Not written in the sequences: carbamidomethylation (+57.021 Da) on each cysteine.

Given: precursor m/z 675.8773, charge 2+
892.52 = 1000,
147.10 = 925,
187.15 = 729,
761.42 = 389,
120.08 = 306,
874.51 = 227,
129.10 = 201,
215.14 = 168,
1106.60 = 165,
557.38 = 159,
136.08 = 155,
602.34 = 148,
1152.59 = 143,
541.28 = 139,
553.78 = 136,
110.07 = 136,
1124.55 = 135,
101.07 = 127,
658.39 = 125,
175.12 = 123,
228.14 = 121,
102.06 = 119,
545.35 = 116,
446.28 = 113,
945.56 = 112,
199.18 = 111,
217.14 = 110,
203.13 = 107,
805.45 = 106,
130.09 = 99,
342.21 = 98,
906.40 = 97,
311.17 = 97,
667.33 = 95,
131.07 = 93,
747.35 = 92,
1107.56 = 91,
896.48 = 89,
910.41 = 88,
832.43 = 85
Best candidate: FPSTLQTGTGTLK [medium]
Annotated peaks:
805.45	y8
1106.60	y11
602.34	y12(2+)
832.43	b8
130.09	y1-NH3
217.14	a2
101.07	imm Q
120.08	imm F

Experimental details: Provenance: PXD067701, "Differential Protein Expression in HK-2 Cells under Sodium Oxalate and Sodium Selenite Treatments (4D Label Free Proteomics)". Sample: Homo sapiens. Sample details: strain: HK-2; material: cells; treatment: sodium oxalate. Proteolysis was carried out with trypsin. Instrument and fragmentation method: Q Exactive, HCD.